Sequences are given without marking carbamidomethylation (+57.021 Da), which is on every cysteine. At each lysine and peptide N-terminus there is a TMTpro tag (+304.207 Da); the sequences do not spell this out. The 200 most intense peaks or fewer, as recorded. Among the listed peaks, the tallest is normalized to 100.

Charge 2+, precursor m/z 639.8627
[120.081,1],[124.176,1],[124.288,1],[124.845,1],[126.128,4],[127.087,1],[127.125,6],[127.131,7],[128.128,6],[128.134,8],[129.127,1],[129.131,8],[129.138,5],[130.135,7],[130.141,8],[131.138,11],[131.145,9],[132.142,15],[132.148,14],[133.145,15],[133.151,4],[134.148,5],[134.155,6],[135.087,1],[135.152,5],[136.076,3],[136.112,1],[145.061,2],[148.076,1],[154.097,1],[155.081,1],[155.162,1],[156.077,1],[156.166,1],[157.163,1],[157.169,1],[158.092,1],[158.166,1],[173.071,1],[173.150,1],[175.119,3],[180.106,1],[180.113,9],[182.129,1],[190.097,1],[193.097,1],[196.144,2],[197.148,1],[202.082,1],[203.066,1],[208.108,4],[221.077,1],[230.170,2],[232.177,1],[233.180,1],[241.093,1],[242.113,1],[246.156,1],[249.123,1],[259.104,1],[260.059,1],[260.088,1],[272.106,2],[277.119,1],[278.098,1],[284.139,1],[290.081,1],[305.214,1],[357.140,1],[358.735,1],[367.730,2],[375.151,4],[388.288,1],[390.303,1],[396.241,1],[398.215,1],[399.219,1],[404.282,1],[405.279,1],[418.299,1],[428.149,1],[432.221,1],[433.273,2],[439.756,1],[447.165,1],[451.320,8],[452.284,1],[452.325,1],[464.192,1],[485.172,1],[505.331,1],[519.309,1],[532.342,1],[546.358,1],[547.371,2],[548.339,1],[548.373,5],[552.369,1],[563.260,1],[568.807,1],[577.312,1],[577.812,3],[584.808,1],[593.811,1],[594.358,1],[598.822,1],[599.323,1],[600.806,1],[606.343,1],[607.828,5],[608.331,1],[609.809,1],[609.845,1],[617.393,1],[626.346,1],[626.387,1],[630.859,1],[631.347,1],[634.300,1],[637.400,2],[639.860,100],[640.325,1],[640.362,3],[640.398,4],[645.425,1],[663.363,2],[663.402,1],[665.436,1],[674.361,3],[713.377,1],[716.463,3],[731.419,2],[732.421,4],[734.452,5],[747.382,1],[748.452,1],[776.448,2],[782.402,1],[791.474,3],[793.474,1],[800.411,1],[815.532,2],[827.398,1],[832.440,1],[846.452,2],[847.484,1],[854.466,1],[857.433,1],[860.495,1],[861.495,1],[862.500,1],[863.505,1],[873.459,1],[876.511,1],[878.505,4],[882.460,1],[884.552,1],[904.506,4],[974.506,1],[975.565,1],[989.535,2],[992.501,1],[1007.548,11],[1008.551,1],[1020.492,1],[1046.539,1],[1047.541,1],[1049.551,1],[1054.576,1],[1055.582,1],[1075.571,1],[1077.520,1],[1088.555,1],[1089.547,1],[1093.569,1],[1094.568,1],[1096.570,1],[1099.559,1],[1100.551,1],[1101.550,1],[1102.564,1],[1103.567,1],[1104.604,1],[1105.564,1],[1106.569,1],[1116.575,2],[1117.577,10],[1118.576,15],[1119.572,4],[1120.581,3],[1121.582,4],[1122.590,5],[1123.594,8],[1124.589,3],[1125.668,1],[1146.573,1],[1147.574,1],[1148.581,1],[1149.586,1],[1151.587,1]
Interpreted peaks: 639.860 = parent++, 133.145 = reporter, 132.142 = reporter, 132.148 = reporter, 131.138 = reporter, 131.145 = reporter, 130.141 = reporter, 129.131 = reporter, 128.134 = reporter, 130.135 = reporter, 127.131 = reporter, 128.128 = reporter, 127.125 = reporter, 134.155 = reporter, 129.138 = reporter, 135.152 = reporter, 134.148 = reporter, 133.151 = reporter, 126.128 = reporter, 175.119 = y1+, 640.362 = parent++ isotope, 716.463 = b4+, 433.273 = b1+, 846.452 = y7+, 815.532 = b5+, 645.425 = b3+, 305.214 = intact tag, 532.342 = b2+, 1104.604 = b7+, 630.859 = parent-H2O++, 747.382 = y6+, 634.300 = y5+, 447.165 = y3-NH3+, 975.565 = b6+, 631.347 = parent-NH3++, 158.092 = y1-NH3+, 563.260 = y4+, 464.192 = y3+, 405.279 = a1+, 129.127 = reporter
Best candidate: QVIAVCER
How sure: 90%
Formula: C48[13C]7H96N14[15N]2O16S | Mass error: +1.7 ppm | Intensity explained: 55% | Bonds covered: 7 of 7 | Species: Mus musculus | Observed mass: 1277.711 Da

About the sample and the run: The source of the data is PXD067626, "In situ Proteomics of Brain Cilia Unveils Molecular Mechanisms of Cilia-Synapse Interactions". The sample was taken from Mus musculus. Cleavage enzyme: trypsin. Fragmentation by HCD.